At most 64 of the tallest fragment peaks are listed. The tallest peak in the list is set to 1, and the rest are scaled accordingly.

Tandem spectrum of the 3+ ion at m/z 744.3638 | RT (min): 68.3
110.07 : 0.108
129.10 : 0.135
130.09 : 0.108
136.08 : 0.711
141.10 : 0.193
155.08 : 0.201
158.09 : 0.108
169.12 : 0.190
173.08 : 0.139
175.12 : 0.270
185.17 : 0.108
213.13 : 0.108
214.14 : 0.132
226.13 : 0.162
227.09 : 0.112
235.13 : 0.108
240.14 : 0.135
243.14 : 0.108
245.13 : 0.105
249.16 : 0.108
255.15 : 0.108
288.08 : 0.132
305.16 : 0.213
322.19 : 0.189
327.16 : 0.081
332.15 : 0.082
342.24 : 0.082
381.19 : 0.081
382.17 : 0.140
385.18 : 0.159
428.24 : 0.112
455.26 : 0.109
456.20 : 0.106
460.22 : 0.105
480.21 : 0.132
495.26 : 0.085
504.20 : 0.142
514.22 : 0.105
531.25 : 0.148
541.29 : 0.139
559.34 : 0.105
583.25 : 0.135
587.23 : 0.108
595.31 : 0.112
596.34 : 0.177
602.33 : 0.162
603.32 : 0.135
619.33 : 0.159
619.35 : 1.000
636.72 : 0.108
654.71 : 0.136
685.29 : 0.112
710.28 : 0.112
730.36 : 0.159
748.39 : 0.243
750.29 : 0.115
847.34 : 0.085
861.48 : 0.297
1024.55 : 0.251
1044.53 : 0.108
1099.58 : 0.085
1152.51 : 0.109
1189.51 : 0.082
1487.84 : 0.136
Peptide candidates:
* VNKVDGMENGYYIEPTVFR (0.90)
Error: -1.5 ppm; Matched intensity: 37%; Cleavages seen: 6 of 18; Species: Corynebacterium glutamicum; Measured neutral mass: 2230.070 Da; Order taken from the database: V1-Y11, P15-V17
Marked peaks: 619.35 = y5, 136.08 = immonium Y, 861.48 = y7, 175.12 = y1, 1024.55 = y8, 748.39 = y6, 305.16 = y2-NH3, 322.19 = y2, 602.33 = y5-NH3, 595.31 = b6-H2O, 158.09 = y1-NH3, 514.22 = b10-NH3²⁺, 1189.51 = b11-H2O

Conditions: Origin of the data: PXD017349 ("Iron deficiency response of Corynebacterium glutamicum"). The specimen is from Corynebacterium glutamicum ATCC 13032. Cells disrupted by bead beating; soluble proteins digested in solution with trypsin; ultrafiltered through a 10 kDa filter; nanoLC-MS/MS shotgun (DDA) and SWATH-MS on a TripleTOF 6600. Sample details: strain: ATCC 13032; genotype: wild type; material: cells; medium: glucose minimal medium; time: late exponential phase; treatment: regular iron; dose: 36 µM iron. Proteolysis: trypsin. The spectra were recorded on TripleTOF 6600.